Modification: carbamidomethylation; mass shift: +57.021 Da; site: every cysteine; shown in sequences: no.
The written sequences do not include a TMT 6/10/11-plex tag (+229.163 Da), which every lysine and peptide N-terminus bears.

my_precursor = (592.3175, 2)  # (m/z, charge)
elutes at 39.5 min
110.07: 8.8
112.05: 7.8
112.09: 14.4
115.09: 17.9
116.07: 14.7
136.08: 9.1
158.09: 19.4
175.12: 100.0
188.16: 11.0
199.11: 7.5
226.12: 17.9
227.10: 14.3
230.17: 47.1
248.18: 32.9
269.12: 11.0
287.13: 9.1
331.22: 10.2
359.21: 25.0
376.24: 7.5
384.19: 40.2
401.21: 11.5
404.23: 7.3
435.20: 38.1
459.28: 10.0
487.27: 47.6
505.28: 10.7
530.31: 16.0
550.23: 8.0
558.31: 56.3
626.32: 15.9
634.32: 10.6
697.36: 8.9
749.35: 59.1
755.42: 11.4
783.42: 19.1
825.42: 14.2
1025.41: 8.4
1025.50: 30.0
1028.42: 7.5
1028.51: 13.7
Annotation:
112.09	R-17 immonium
158.09	y1-17
175.12	y1
199.11	internal PE-28
226.12	internal PQ
227.10	internal PE
230.17	cleaved tag
287.13	y2-17
331.22	a1
359.21	b1
384.19	y3-17
401.21	y3
459.28	a2
487.27	b2
530.31	a3
558.31	b3
626.32	y5
697.36	y6
755.42	a5
783.42	b5
825.42	y7
Rank 1: EQAPQPER (firm)
Mass error: +0.7 ppm; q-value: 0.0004; From protein: ATP-dependent DNA helicase Q5 (RECQL5, O94762); Position in protein: 680-687; Precursor neutral mass: 1182.620 Da; Residues the ladder does not order: P4-Q5, P6-E7
Likely interfering peptide: SSTEDMER [z=2] - b2 404.23, y3 435.20, b3 505.28, y4 550.23, b4 634.32, b5 749.35

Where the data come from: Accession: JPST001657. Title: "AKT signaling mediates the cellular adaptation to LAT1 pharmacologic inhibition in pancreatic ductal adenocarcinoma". Species: Homo sapiens. Protease used: trypsin. Data were collected on Q Exactive.